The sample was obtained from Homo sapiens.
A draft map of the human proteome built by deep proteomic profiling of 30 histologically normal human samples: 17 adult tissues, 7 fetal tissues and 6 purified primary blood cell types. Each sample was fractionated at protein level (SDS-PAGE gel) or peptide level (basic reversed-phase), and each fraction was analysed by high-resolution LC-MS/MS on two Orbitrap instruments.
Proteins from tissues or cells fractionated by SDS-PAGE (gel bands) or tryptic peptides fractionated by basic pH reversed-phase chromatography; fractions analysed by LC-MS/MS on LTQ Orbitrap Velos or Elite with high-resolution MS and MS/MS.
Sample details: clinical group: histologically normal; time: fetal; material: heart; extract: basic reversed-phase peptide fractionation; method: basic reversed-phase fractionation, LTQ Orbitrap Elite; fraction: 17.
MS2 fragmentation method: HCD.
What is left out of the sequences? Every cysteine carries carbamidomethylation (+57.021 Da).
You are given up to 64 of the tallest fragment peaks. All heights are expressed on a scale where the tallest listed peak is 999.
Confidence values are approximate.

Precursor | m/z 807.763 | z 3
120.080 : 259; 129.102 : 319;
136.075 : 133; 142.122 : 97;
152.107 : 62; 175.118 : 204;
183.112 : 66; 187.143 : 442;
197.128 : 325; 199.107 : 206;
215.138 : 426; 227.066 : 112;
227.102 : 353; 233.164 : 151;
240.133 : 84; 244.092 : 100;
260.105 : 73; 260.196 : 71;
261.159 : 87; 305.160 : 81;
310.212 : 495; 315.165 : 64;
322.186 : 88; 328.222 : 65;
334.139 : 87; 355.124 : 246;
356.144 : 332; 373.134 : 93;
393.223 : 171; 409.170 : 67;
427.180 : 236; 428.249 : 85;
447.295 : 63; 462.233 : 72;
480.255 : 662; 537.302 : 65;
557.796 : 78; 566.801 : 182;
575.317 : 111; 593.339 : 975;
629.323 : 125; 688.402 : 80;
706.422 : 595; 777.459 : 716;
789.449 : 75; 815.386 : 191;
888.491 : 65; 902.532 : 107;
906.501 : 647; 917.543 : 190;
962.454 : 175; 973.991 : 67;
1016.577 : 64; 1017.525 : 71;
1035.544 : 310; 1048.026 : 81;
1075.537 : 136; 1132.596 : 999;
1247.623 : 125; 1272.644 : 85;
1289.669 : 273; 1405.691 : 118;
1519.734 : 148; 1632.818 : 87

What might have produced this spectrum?
LTLFGEKLNGTDPEEAILSAFR
Certainty: 99%

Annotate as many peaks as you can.
F immonium 120.080
y1+ 175.118
a2+ 187.143
b2-H2O+ 197.128
internal PE-CO 199.107
b2+ 215.138
internal PE 227.102
internal LF-CO 233.164
internal LF 261.159
y2-NH3+ 305.160
b3-H2O+ 310.212
internal GEK 315.165
y2+ 322.186
b3+ 328.222
internal FGE 334.139
internal PEE 356.144
y3+ 393.223
internal PEEA 427.180
internal GEKL 428.249
internal FGEK 462.233
y4+ 480.255
b10++ 537.302
y10-H2O++ 557.796
y10++ 566.801
y5+ 593.339
y6+ 706.422
y7+ 777.459
b7+ 789.449
y8-H2O+ 888.491
b8+ 902.532
y8+ 906.501
y18++ 973.991
b9+ 1016.577
y9-H2O+ 1017.525
y9+ 1035.544
y10+ 1132.596
y11+ 1247.623
b12-NH3+ 1272.644
b12+ 1289.669
y13+ 1405.691
y14+ 1519.734
y15+ 1632.818